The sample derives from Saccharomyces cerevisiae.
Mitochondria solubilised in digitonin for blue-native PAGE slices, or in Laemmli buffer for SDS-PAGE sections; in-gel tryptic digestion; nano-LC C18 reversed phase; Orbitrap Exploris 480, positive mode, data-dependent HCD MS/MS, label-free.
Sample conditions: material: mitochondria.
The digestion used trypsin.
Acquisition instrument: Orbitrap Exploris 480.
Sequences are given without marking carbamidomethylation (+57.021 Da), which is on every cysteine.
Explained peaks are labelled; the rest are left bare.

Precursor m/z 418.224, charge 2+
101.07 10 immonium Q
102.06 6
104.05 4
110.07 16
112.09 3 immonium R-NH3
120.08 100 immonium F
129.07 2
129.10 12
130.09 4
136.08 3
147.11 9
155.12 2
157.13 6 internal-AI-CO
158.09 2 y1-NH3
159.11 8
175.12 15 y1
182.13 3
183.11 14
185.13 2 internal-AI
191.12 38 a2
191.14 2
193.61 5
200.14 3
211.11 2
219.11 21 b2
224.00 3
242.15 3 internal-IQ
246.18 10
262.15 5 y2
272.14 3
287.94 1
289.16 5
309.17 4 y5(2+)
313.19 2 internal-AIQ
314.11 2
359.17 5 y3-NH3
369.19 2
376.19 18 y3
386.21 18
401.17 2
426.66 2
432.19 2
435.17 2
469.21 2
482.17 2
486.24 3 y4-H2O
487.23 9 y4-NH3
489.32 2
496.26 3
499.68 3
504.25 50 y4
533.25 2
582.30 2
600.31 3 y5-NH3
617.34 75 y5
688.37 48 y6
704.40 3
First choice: FAIQNSR, firm
Chemical formula: C36H58N12O11; Monoisotopic mass: 834.4348 Da; Share of listed intensity explained: 72%; Cleavages seen: 6 of 6; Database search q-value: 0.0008; Protein: Uncharacterized protein YLR283W, mitochondrial (YLR283W, Q05867); Organism: Saccharomyces cerevisiae; Neutral mass: 834.433 Da; Residues the ladder does not order: none